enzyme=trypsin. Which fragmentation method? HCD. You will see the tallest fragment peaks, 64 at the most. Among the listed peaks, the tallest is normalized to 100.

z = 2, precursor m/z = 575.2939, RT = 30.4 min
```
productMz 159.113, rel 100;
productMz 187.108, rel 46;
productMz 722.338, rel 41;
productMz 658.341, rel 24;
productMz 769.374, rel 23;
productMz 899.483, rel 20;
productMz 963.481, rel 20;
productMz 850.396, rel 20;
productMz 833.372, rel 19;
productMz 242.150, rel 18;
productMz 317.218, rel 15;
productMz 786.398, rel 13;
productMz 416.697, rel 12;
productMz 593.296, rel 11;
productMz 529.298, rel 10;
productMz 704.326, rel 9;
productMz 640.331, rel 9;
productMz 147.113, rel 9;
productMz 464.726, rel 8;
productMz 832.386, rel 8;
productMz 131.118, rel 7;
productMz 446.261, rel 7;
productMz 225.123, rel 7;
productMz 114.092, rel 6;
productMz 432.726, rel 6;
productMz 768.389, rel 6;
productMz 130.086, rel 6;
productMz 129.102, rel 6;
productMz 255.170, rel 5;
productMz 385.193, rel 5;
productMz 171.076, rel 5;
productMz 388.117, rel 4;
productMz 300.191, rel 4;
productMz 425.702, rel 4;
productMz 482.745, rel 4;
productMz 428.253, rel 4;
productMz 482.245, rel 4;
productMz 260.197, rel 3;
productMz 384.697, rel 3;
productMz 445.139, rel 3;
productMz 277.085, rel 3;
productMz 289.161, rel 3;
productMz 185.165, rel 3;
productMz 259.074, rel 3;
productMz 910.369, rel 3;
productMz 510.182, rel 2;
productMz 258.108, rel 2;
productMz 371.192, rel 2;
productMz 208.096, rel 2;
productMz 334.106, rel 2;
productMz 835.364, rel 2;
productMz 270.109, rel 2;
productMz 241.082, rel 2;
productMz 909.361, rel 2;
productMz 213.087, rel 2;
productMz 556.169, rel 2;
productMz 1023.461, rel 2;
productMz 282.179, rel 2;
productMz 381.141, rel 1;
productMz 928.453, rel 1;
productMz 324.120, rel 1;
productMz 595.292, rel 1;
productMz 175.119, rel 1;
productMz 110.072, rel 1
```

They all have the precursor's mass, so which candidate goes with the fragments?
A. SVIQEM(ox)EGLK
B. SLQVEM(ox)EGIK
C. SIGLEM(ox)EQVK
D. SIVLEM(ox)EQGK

Option A. How many b and y ions does each candidate match? 15 for A, 9 for B, 1 for C and 4 for D.

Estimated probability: 99%
What each peak is: y1 at 147.113, y2 at 260.197, y3 at 317.218, y4 at 446.261, y5 at 593.296, y6 at 722.338, y7 at 850.396, y7++ at 425.702, y8 at 963.481, y8++ at 482.245, b2 at 187.108, b3 at 300.191, b4 at 428.253, b6 at 704.326, b7 at 833.372, y1-H2O at 129.102, y1-NH3 at 130.086, y5-CH4SO at 529.298, y6-CH4SO at 658.341, y7-CH4SO at 786.398, y7-H2O at 832.386, y7-H2O++ at 416.697, y8-CH4SO at 899.483, b3-H2O at 282.179, b6-CH4SO at 640.331, b7-CH4SO at 769.374, a2 at 159.113, int. IQ at 242.150, int. QE at 258.108, int. EM(ox)-H2O at 259.074, int. EM(ox) at 277.085, int. M(ox)EG at 334.106, int. IQE at 371.192, y8++ iso1 at 482.745